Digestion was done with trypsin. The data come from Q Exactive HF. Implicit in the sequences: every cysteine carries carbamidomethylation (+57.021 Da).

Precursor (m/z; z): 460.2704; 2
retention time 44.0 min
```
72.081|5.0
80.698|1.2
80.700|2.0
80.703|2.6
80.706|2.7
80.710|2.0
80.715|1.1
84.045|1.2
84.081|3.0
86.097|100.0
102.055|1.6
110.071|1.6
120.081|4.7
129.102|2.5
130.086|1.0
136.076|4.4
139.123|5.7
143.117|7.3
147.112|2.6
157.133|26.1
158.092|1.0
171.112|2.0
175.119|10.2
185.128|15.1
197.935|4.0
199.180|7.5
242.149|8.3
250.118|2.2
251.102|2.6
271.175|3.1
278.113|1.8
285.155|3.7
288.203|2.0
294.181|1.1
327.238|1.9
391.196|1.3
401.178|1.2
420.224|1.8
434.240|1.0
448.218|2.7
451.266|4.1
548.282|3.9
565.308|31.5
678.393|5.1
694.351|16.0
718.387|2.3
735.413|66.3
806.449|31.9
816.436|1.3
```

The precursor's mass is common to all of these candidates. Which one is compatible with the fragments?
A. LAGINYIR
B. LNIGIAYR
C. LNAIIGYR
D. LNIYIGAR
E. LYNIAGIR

It is A, LAGINYIR.

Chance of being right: 0.99
What each peak is: 175.119 [y1], 288.203 [y2], 451.266 [y3], 565.308 [y4], 678.393 [y5], 735.413 [y6], 806.449 [y7], 185.128 [b2], 242.149 [b3], 158.092 [y1-NH3], 271.175 [y2-NH3], 434.240 [y3-NH3], 548.282 [y4-NH3], 718.387 [y6-NH3], 157.133 [a2], 143.117 [internal GI-CO], 171.112 [internal GI], 250.118 [internal NY-CO], 278.113 [internal NY], 285.155 [internal GIN], 391.196 [internal INY], 448.218 [internal GINY], 86.097 [imm. L/I], 136.076 [imm. Y]